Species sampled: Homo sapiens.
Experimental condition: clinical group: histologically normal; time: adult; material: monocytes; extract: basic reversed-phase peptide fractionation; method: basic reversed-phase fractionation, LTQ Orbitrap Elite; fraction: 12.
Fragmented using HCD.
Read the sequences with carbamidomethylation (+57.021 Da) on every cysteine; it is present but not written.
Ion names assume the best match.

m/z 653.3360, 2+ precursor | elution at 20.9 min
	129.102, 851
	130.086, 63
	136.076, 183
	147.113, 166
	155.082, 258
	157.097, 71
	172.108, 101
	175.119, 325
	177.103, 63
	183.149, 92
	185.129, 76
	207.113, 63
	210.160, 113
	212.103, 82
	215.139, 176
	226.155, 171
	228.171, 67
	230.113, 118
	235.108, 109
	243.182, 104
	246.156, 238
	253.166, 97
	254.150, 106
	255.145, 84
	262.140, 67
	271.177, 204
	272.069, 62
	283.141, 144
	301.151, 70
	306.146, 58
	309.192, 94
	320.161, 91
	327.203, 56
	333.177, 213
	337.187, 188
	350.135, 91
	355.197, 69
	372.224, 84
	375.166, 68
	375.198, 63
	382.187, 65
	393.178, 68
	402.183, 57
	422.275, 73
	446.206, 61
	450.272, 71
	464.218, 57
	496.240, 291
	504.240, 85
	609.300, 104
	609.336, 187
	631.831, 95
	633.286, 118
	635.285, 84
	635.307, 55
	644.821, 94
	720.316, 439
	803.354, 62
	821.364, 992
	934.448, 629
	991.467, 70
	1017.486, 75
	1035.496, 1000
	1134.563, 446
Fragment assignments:
b1	172.108
y1	175.119
internal-TL	215.139
a2	243.182
y2	246.156
b2-H2O	253.166
b2-NH3	254.150
b2	271.177
b3-NH3	355.197
b3	372.224
y3	375.198
y7-H2O 2+	402.183
y4	504.240
y5	633.286
parent-NH3 2+	644.821
y6	720.316
y7-H2O	803.354
y7	821.364
y8	934.448
y9-H2O	1017.486
y9	1035.496
y10	1134.563
ID: [Carbamyl]-KVTLTSEEEAR
Estimated confidence: very strong
Other possibilities: n/a
Molecular formula: C53H92N16O22
Monoisotopic mass: 1304.6572 Da
Explained intensity: 52%
Cleavages seen: 10 of 10
Protein match: L-lactate dehydrogenase A chain (LDHA, P00338)
Location: 305-315
Protein's organism: Homo sapiens
Precursor neutral mass: 1304.657 Da